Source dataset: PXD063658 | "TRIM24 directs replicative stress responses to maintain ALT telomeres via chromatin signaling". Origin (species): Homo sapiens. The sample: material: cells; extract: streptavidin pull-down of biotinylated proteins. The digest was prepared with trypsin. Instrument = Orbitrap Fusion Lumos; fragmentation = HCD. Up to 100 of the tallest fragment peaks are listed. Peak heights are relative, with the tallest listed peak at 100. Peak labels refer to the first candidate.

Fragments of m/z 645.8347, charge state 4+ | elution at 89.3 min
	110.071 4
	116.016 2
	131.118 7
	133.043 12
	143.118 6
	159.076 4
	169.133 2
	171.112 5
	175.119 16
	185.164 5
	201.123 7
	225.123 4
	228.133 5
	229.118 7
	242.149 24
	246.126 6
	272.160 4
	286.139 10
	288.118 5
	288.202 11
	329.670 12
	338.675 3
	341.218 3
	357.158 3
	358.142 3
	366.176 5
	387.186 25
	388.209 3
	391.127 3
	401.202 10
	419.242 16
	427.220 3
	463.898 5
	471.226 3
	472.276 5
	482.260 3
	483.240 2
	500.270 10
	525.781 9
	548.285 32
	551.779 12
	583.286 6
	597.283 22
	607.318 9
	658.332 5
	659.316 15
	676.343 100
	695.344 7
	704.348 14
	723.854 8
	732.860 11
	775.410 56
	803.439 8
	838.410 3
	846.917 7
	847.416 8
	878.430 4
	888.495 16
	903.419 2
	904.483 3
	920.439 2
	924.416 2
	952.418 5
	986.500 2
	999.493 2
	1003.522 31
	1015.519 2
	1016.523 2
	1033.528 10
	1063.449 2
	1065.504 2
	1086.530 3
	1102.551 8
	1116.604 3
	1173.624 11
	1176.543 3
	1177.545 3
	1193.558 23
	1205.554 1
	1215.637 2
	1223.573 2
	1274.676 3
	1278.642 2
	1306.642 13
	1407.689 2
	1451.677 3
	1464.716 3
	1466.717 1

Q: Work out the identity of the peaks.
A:
175.119 → y1 +R
288.202 → y2 +I
419.242 → y3 +M
548.285 → y4 +E
676.343 → y5 +Q
338.675 → y5²⁺
775.410 → y6 +V
388.209 → y6²⁺
888.495 → y7 +L
1003.522 → y8 +D
1116.604 → y9 +L
1173.624 → y10 +G
1274.676 → y11 +T
242.149 → b2 +LQ
341.218 → b3 +V
607.318 → b5 +EH
803.439 → b7 +PV
904.483 → b8 +T
1033.528 → b9 +E
1193.558 → b10 +C(cam)
597.283 → b10²⁺
1306.642 → b11 +I
1407.689 → b12 +T
704.348 → b12²⁺
1464.716 → b13 +G
732.860 → b13²⁺
846.917 → b15²⁺ +LD
658.332 → y5-H2O
659.316 → y5-NH3
329.670 → y5-H2O²⁺
986.500 → y8-NH3
225.123 → b2-NH3
1015.519 → b9-H2O
1176.543 → b10-NH3
695.344 → b12-H2O²⁺
723.854 → b13-H2O²⁺
838.410 → b15-NH3²⁺
1278.642 → a11
143.118 → int(GL-CO)
159.076 → int(TG)
171.112 → int(GL)
201.123 → int(VT)
228.133 → int(QV)
229.118 → int(VE)
272.160 → int(ITG)
286.139 → int(GLD)
366.176 → int(VEH)
387.186 → int(TGLD)
391.127 → int(TEC(cam))
427.220 → int(PVTE)
110.071 → Imm-H
133.043 → Imm-C(cam)
847.416 → b15²⁺ M+1
1016.523 → b9-H2O M+1
1177.545 → b10-NH3 M+1

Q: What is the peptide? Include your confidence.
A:
1. LQVEHPVTEC(cam)ITGLDLVQEMIR (99%)

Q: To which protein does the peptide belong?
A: Propionyl-CoA carboxylase alpha chain, mitochondrial (PCCA, P05165), residues 354 to 375.

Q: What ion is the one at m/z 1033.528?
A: m/z 1033.528 is labelled b9, which refers to the first 9 residues (LQVEHPVTE), charge 1+.